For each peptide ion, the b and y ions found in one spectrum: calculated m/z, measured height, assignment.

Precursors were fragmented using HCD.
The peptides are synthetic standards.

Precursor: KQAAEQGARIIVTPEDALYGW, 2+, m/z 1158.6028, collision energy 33
205.097 859 y1
257.161 265 b2
262.119 999 y2
328.198 219 b3
399.235 156 b4
425.182 546 y3
528.278 203 b5
538.266 125 y4
583.836 172 b11 2+
609.303 203 y5
633.370 219 b12 2+
656.336 172 b6
683.894 437 b13 2+
784.395 156 b8
796.941 125 b15 2+
854.455 624 b16 2+
889.973 874 b17 2+
940.496 156 b9
946.515 453 b18 2+
950.425 406 y8
1028.047 109 b19 2+
1051.473 109 y9
1053.580 125 b10
1166.664 265 b11
1265.732 359 b12
1366.780 312 b13

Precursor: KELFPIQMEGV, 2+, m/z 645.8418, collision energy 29
118.086 330 y1
175.108 569 y2
258.145 220 b2
304.150 120 y3
308.179 80 b5 2+
364.721 50 b6 2+
371.229 170 b3
428.750 180 b7 2+
435.191 200 y4
494.270 80 b8 2+
518.297 999 b4
558.792 60 b9 2+
563.249 120 y5
587.302 50 b10 2+
615.350 70 b5
676.333 20 y6
728.434 360 b6
773.386 629 y7
856.493 539 b7
920.455 110 y8
987.533 280 b8
1116.576 330 b9
1173.597 160 b10

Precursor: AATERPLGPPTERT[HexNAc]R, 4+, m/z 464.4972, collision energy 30
143.081 100 b2
175.119 10 y1
318.177 20 y3 2+
481.749 40 y6 2+
494.939 60 y11 3+
530.275 40 y7 2+
537.953 120 y12 3+
558.786 50 y8 2+
571.636 999 y13 3+
595.315 400 y14 3+
615.328 10 y9 2+
663.854 90 y10 2+

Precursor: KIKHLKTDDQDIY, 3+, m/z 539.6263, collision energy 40
182.081 999 y1
242.186 156 b2
295.165 52 y2
370.281 78 b3
374.763 26 b6 2+
482.801 104 b8 2+
507.340 78 b4
540.314 143 b9 2+
604.343 39 b10 2+
620.424 104 b5
661.857 259 b11 2+
744.888 26 y12 2+
748.519 39 b6
964.594 26 b8
1079.621 13 b9

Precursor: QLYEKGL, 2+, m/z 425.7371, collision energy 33
132.102 229 y1
189.123 265 y2
242.150 108 b2
305.166 144 y5 2+
317.218 999 y3
360.190 253 b6 2+
446.261 541 y4
609.324 566 y5
719.372 108 b6
722.408 72 y6

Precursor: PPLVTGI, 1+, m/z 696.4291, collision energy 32
189.123 30 y2
195.113 130 b2
290.171 90 y3
308.197 729 b3
389.239 50 y4
407.265 999 b4
502.324 10 y5
508.313 350 b5
565.334 130 b6
599.376 370 y6

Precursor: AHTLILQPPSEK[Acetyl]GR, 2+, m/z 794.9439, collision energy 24
209.103 130 b2
310.151 80 b3
423.235 140 b4
536.319 210 b5
649.403 200 b6
777.462 500 b7
812.426 999 y7
940.485 190 y8
1053.569 270 y9
1166.653 120 y10
1279.737 40 y11
1380.785 120 y12